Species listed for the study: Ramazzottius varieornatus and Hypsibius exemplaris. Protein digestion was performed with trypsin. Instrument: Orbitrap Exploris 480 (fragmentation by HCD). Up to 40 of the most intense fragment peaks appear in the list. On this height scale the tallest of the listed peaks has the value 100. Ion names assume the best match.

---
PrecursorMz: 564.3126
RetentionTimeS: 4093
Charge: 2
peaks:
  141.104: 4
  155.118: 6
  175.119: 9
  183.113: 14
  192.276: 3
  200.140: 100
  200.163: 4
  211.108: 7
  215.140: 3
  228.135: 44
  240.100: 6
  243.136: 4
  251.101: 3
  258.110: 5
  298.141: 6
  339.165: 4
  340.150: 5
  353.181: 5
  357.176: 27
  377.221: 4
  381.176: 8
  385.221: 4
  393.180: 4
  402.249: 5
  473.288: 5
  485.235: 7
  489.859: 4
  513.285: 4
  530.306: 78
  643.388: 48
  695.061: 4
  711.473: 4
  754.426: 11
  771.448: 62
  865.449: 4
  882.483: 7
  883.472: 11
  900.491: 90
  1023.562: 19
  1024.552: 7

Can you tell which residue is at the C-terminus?
R = arginine.

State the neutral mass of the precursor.
1126.611 Da. Working: subtract the proton mass 1.00728 from the m/z, then multiply by 2.

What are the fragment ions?
175.12 y(1) +R; 402.25 y(3) +NL; 473.29 y(4) +A; 530.31 y(5) +G; 643.39 y(6) +L; 771.45 y(7) +Q; 900.49 y(8) +E; 228.14 b(2) +NL; 357.18 b(3) +E; 485.24 b(4) +Q; 385.22 y(3)-NH3; 513.29 y(5)-NH3; 754.43 y(7)-NH3; 882.48 y(8)-H2O; 883.47 y(8)-NH3; 211.11 b(2)-NH3; 339.17 b(3)-H2O; 340.15 b(3)-NH3; 200.14 a(2); 215.14 int LE-CO; 240.10 int EQ-H2O; 243.14 int LE; 258.11 int EQ

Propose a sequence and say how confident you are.
NLEQLGANLR 99%

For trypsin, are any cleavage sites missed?
Missed sites: 0.